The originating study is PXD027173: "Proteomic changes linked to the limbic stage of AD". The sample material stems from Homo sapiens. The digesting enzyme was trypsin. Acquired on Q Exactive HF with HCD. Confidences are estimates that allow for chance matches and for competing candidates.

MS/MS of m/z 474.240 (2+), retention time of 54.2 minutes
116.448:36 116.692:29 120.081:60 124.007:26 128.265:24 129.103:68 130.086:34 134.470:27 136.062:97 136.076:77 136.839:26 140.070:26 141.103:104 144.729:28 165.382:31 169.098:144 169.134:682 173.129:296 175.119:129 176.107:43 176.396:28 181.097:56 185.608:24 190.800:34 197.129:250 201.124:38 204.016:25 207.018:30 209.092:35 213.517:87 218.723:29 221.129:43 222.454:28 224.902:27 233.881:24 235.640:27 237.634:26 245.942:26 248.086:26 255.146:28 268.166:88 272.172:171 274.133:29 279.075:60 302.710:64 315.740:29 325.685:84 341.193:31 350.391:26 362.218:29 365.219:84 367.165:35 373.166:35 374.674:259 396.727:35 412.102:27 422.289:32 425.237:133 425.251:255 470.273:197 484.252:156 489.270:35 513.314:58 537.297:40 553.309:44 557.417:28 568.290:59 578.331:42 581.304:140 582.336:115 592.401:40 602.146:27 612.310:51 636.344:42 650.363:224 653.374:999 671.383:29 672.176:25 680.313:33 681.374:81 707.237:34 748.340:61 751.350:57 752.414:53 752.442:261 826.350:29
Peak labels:
y1: 175.12
y2: 272.17
y4: 513.31
y5: 680.31
y6: 751.35
b2: 197.13
b3: 268.17
y2-NH3: 255.15
y5-H3PO4: 582.34
y6-H3PO4: 653.37
y7-H3PO4: 752.44
b6-H3PO4: 578.33
a2: 169.13
precursor-H3PO4(2+): 425.25
ID: PVAS[Phospho]QLPR [very high]
Mods: phosphorylation on S4; Elemental formula: C38H67N12O14P; Explained intensity: 43%; Bond coverage: 5 of 7; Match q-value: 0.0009; From protein: Prohibitin 1 (PHB1, P35232); Position in protein: 98-105; Protein's organism: Homo sapiens; Observed mass: 946.465 Da